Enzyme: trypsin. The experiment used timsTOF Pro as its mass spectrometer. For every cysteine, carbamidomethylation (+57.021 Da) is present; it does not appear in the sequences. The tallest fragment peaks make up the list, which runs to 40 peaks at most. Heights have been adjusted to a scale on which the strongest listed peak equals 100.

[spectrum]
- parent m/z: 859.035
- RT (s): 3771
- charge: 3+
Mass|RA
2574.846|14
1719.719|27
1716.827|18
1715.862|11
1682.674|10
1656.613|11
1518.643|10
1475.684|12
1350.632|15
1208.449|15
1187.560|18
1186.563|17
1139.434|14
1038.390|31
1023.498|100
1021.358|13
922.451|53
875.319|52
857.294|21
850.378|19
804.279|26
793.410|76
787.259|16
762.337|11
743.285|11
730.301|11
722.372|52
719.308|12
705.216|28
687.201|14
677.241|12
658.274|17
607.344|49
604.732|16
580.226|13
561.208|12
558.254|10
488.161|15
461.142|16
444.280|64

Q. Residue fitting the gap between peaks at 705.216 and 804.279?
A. The gap is 99.063, which matches valine (V), residue mass 99.068.

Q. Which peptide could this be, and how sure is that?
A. GCNEEDVAYTSYYTEADYPVTK - 0.99

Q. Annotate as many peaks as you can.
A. {"y9": 1023.50, "y7": 793.41, "y4": 444.28, "y8": 922.45, "y6": 722.37, "b8": 875.32, "y5": 607.34, "b9": 1038.39, "b6": 705.22, "b7": 804.28, "y10+i": 1187.56, "y10": 1186.56, "b7-NH3": 787.26, "b4": 461.14, "b11-H2O": 1208.45, "int NEED": 488.16, "b6-H2O": 687.20, "b10": 1139.43, "b9-NH3": 1021.36}

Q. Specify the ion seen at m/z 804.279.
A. Peak m/z 804.279 -> b7: the first 7 residues (GCNEEDV), charge 1+.

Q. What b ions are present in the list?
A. b4, b6, b7, b8, b9 and b10.